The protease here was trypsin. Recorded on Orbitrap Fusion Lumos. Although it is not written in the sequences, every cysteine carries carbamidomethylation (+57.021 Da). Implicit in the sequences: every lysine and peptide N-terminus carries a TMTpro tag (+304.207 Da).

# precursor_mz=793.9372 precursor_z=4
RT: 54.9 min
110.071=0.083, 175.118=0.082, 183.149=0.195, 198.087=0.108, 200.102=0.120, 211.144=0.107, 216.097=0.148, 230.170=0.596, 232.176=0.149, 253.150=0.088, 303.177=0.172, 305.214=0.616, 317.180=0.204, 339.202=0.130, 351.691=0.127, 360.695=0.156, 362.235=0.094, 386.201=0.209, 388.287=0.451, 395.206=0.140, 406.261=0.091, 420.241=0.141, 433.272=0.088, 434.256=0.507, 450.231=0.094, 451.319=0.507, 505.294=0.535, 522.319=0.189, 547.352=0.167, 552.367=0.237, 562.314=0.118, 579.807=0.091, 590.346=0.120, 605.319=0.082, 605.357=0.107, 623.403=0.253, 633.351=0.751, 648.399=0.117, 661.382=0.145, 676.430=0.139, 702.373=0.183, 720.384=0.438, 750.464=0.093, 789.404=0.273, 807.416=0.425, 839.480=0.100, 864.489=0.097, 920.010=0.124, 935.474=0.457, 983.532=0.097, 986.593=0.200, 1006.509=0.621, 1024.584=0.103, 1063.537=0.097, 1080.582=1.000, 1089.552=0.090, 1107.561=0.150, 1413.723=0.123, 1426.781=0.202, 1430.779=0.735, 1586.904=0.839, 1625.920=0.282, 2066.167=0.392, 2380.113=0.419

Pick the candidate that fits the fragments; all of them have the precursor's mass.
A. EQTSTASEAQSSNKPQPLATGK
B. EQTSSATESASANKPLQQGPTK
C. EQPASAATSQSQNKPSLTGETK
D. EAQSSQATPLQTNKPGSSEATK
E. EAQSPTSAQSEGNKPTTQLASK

The peptide is EAQSSQATPLQTNKPGSSEATK (D). The b and y ions that match come to 3 for A, 4 for B, 6 for C, 17 for D and 5 for E.

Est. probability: 0.99
Fragment annotation: 1080.582 = y8, 633.351 = b3, 1006.509 = b7, 305.214 = tag ion, 505.294 = b2, 451.319 = y1, 434.256 = b1, 935.474 = b6, 720.384 = b4, 807.416 = b5, 2066.167 = y14, 789.404 = b5-H2O, 623.403 = y3, 552.367 = y2, 986.593 = PLQTNK internal, 183.149 = PL-CO internal, 702.373 = b4-H2O, 547.352 = NK internal, 1107.561 = b8, 216.097 = QS internal, 420.241 = y5++, 339.202 = PLQ internal, 920.010 = y12-NH3++, 200.102 = AQ internal, 648.399 = TNK internal, 198.087 = QS-H2O internal, 605.357 = a3, 211.144 = PL internal, 1024.584 = y14-H2O++, 839.480 = y5, 983.532 = y7, 864.489 = y11++, 406.261 = a1, 1089.552 = b8-H2O